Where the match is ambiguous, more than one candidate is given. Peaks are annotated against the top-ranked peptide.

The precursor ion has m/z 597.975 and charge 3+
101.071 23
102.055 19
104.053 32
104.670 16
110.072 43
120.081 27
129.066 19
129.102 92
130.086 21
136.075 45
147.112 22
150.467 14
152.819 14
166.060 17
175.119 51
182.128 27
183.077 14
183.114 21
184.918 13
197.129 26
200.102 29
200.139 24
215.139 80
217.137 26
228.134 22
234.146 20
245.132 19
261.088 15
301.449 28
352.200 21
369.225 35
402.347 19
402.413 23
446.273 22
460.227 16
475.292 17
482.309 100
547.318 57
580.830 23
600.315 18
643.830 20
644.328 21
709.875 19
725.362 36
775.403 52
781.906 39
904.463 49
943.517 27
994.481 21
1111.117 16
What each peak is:
102.055,a1
104.053,immonium M
175.119,y1
215.139,a2
446.273,y4
547.318,y5
580.830,y10++
709.875,y12++
775.403,y13++
904.463,y8
Proposed sequence: EIMEEKKEEVTGTLR
Confidence: high
Other contenders: none in contention
PTMs: none
Calculated mass: 1790.9084 Da
Explained intensity: 27%
Bond coverage: 7 of 14
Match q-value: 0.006
Precursor neutral mass: 1790.903 Da
Order taken from the database: E1-I2, E8-V10, G12-L14

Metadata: Organism: Sus scrofa domesticus. Protease: trypsin. The spectra come from Q Exactive HF, and fragmentation was by HCD.